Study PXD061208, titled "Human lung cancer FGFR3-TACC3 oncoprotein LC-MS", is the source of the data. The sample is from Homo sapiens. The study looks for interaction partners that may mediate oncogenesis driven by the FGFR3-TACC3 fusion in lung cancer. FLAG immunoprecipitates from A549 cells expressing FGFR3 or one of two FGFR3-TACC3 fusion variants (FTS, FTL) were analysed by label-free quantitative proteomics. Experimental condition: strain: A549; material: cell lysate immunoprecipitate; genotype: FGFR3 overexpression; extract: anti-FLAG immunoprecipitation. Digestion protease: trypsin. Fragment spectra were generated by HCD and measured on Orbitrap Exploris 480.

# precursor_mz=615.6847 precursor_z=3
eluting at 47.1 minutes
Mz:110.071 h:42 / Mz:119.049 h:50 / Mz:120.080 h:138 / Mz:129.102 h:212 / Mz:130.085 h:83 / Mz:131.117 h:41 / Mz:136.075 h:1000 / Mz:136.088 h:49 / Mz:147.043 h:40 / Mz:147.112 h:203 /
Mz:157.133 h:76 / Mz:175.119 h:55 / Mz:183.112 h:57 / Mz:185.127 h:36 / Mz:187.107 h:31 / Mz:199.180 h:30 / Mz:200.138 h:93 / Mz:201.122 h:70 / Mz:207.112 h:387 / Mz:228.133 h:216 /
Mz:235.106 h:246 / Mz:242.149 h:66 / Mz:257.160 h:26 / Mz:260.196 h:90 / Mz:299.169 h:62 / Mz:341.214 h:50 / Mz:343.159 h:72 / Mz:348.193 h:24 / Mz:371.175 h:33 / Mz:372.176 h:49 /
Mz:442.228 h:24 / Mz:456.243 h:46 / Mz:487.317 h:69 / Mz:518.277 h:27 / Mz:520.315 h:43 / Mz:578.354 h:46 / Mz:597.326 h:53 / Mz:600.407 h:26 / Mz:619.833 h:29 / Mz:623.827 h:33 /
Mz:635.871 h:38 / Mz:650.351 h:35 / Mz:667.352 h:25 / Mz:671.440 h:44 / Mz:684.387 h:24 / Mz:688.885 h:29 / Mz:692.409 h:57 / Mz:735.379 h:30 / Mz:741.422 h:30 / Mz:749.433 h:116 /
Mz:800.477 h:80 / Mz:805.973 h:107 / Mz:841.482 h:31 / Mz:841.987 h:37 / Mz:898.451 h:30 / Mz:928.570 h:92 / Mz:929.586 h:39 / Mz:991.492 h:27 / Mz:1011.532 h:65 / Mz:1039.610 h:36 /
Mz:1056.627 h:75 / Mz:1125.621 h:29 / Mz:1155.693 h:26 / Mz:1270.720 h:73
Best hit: YAINLDVQKEAINLLK, 0.99
Molecular formula: C84H141N21O25; Intensity explained: 76%; Bonds covered: 14 of 15; From protein: Serine protease FAM111B (FAM111B, Q6SJ93); Protein positions: 374-389; Organism: Homo sapiens; Neutral mass: 1844.032 Da; Order not fixed by the main ion series: N13-L14
Labelled peaks:
y1	147.112
y2	260.196
y4	487.317
y5	600.407
y6	671.440
y7	800.477
y8	928.570
y9	1056.627
y10	1155.693
y10++	578.354
y11	1270.720
y11++	635.871
y12++	692.409
y13++	749.433
y14++	805.973
y15++	841.482
b2	235.106
b3	348.193
y1-H2O	129.102
y1-NH3	130.085
y9-NH3	1039.610
y9-NH3++	520.315
a2	207.112
int. AI-CO	157.133
int. AI	185.127
int. IN-CO	200.138
int. IN	228.133
int. QK	257.160
int. AIN	299.169
int. INL	341.214
int. NLD	343.159
int. NLDV	442.228
int. INLD	456.243
imm(Y)	136.075
y15++ isotope	841.987